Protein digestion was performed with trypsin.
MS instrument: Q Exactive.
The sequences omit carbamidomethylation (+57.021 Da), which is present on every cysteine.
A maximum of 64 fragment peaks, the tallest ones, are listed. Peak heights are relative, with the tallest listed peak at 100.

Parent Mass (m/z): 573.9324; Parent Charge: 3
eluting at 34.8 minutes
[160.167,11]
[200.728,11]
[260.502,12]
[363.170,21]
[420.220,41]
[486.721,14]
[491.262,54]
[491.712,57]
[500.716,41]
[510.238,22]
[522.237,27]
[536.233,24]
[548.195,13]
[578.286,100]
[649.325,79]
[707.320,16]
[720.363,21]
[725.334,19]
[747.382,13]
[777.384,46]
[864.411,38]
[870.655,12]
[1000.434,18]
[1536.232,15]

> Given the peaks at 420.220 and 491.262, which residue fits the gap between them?
Peak-to-peak difference 71.042; matches alanine (A), residue mass 71.037.

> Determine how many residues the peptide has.
18 residues.

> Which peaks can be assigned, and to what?
578.286 y6, 649.325 y7, 491.712 b10-H2O++, 491.262 y5, 777.384 y9, 420.220 y4, 500.716 b10++, 864.411 y10, 536.233 b11++, 510.238 b4, 363.170 b7++, 720.363 y8, 725.334 b7, 1000.434 b10, 707.320 b7-H2O

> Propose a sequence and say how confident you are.
THRN(deam)AGSMSGAASASASR [85%]; THR(cit)NAGSMSGAASASASR [10%]